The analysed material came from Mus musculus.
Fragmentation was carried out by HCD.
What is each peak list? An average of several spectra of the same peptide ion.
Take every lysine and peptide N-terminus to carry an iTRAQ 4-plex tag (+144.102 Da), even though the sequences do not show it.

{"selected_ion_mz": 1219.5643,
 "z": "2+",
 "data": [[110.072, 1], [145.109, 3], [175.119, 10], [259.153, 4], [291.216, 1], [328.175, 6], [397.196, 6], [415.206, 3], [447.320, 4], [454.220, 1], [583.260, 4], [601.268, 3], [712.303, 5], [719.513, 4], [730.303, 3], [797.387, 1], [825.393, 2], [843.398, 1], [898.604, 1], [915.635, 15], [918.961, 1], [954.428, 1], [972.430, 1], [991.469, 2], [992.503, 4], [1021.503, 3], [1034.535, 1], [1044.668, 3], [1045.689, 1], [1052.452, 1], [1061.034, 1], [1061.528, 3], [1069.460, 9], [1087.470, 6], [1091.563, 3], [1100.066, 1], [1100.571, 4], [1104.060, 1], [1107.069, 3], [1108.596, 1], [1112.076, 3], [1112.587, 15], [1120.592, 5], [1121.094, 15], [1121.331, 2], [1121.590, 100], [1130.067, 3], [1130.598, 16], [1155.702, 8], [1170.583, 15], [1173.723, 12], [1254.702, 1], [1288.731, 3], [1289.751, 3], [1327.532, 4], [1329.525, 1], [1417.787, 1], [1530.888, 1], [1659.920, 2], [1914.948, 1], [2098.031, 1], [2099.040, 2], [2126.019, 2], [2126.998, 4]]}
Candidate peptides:
  GGS[Phospho]S[Phospho]GEELEDEEPVKKR [0.99]
Cleavages seen: 10 of 16
Assignments:
1170.583: parent-H3PO4²⁺
915.635: y5
1173.723: y7
175.119: y1
1155.702: y7-H2O
328.175: b3-H3PO4
447.320: y2
719.513: y3
259.153: b2
145.109: cleaved tag
1044.668: y6
1659.920: y11
1417.787: y9
1045.689: y6 iso1
898.604: y5-NH3
1530.888: y10